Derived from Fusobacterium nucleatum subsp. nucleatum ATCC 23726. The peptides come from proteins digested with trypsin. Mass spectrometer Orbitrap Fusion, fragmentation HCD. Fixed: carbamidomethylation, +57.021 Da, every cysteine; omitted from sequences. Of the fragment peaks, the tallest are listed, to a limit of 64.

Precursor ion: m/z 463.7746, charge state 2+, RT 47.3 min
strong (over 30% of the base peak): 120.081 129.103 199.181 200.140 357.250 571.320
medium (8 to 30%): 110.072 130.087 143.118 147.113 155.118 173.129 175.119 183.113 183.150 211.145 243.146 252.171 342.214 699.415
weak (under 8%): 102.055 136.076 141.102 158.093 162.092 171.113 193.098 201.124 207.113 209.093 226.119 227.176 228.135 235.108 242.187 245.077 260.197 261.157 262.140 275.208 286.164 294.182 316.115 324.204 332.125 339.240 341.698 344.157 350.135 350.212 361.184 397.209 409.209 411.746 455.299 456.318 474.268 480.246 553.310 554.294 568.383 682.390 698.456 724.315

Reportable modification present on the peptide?
Negative.

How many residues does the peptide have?
The peptide has 8 residues.

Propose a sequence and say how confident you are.
NIKPIGER
Match confidence: very high, 99%
Other possibilities: -

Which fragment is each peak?
  175.119 y(1)
  361.184 y(3)
  474.268 y(4)
  571.320 y(5)
  286.164 y(5)(2+)
  699.415 y(6)
  350.212 y(6)(2+)
  228.135 b(2)
  158.093 y(1)-NH3
  344.157 y(3)-NH3
  553.310 y(5)-H2O
  554.294 y(5)-NH3
  682.390 y(6)-NH3
  341.698 y(6)-NH3(2+)
  200.140 a(2)
  339.240 int(IKP)
  397.209 int(PIGE)
  102.055 imm E

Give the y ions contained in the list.
y1, y3, y4, y5 and y6.

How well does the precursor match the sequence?
Calculated m/z: 463.7745; error: +0.1 ppm.